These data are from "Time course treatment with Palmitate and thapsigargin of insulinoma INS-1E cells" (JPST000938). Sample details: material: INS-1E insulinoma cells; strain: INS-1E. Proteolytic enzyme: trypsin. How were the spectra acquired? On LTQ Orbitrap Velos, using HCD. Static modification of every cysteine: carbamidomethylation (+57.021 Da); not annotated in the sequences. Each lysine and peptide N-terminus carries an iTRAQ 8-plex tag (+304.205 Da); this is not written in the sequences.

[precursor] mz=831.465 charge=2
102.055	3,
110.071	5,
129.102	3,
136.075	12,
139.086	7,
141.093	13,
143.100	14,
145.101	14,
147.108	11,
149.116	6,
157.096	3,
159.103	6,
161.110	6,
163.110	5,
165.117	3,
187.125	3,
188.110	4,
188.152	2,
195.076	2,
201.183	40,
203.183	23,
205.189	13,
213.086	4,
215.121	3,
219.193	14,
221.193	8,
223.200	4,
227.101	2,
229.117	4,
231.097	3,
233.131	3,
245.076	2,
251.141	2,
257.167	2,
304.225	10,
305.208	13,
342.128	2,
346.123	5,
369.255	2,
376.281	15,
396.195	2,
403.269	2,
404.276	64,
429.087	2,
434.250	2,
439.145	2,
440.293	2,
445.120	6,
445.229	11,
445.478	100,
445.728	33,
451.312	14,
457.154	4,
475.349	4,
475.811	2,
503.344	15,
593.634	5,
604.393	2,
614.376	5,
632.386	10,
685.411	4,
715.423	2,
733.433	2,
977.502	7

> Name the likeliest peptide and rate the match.
1) VVETEDAYK | confident, 99%

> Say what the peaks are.
mz,ion
404.276,b1
503.344,b2
376.281,a1
451.312,y1
305.208,whole tag
136.075,immonium Y
632.386,b3
977.502,b6
614.376,y2
346.123,internal TED
685.411,y3
475.349,a2
102.055,immonium E
604.393,a3
715.423,b4-H2O
733.433,b4

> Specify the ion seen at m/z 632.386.
The peak at m/z 632.386 is b3: the first 3 residues (VVE), charge 1+.